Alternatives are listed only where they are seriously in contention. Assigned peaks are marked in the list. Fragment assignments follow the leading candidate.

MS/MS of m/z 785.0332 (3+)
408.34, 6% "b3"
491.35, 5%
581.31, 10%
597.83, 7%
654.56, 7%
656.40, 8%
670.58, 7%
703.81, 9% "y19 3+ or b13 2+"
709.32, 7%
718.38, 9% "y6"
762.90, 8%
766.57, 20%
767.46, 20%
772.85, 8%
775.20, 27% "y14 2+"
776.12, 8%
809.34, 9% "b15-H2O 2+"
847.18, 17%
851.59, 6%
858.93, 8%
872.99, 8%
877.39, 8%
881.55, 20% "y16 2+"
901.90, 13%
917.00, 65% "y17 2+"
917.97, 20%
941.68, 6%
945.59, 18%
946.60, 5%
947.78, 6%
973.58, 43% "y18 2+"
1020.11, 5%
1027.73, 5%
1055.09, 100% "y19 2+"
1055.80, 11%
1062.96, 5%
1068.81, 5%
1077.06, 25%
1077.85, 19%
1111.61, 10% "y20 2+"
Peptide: MLYIANVGEDEIGDDDNDKVK
Conf.: 90%
PTMs: none
Chemical formula: C99H157N25O39S
Theoretical neutral mass: 2352.0791 Da
Error: -0.6 ppm
Bond coverage: 7 of 20
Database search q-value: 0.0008
From protein: Ribosome-binding ATPase YchF (ychF, A0A0H3K6X1)
Position in protein: 202-222
Residues the ladder does not order: N6-V7, G8-D15, D16-K21

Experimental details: The sample originates from Staphylococcus aureus subsp. aureus str. Newman. Sample details: strain: Newman; material: cells; medium: chemically defined medium without methionine; treatment: methionine addition after methionine deprivation; dose: 10 mM methionine. The protease here was trypsin. Expect fragment mass errors of up to 0.5 m/z.